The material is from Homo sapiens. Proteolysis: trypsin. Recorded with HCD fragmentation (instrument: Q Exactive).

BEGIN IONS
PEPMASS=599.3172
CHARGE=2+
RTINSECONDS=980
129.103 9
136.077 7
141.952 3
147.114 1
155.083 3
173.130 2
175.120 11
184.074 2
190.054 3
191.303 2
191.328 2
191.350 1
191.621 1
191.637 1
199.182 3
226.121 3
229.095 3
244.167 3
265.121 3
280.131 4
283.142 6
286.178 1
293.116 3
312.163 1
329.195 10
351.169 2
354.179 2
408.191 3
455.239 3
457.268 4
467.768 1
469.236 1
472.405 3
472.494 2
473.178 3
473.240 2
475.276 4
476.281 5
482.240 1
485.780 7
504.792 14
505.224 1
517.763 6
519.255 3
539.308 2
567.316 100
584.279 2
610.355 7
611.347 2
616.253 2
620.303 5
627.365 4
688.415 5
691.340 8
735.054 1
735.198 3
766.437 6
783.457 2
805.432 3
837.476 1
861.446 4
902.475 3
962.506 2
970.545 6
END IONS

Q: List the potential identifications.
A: [Acetyl]-M[Oxidation]GPAGVAARPGR
Certainty: 99%

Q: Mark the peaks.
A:
y1+ 175.120
b1+ 190.054
b3-CH4SO+ 280.131
y3+ 329.195
b4-CH4SO+ 351.169
b5-CH4SO+ 408.191
y10-NH3++ 467.768
y10++ 476.281
y11++ 504.792
y5-NH3+ 539.308
parent-CH4SO++ 567.316
y8-NH3+ 766.437
y8+ 783.457
b9-CH4SO+ 805.432
y9-NH3+ 837.476